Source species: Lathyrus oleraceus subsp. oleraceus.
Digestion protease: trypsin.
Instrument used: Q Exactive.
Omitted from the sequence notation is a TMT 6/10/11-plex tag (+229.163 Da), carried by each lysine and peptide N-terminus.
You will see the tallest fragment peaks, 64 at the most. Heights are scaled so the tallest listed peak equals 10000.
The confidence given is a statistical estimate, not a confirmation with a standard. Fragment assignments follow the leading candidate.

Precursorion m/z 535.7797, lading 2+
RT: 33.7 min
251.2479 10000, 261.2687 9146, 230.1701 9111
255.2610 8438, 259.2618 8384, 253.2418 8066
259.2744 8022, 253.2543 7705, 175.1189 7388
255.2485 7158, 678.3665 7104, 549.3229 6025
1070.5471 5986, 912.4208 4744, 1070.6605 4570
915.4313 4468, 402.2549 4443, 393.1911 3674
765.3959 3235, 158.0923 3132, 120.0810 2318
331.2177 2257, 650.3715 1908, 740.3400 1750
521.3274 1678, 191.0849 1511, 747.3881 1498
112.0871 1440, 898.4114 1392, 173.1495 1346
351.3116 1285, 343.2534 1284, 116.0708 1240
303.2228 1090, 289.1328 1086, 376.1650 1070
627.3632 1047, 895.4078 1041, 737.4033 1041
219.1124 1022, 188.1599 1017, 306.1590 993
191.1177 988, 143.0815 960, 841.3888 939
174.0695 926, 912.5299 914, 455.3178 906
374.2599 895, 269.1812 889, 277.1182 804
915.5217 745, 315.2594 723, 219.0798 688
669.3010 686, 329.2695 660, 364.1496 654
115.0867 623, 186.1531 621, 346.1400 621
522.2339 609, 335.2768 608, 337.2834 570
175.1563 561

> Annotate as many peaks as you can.
175.12 y1 +R; 306.16 y2 +M; 393.19 y3 +S; 522.23 y4 +E; 669.30 y5 +F; 740.34 y6 +A; 331.22 b1 +T; 402.25 b2 +A; 549.32 b3 +F; 678.37 b4 +E; 765.40 b5 +S; 158.09 y1-NH3; 289.13 y2-NH3; 376.17 y3-NH3; 747.39 b5-H2O; 303.22 a1; 374.26 a2; 521.33 a3; 650.37 a4; 737.40 a5; 1070.55 p; 346.14 int(FES-H2O); 364.15 int(FES); 112.09 imm. R-NH3; 120.08 imm. F; 230.17 intact tag

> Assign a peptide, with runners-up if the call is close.
TAFESMR
P(correct): 0.99

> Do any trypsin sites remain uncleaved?
It has none.

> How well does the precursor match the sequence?
The calculated m/z is 535.7787, so the error is +1.8 ppm.

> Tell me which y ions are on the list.
y1, y2, y3, y4, y5 and y6.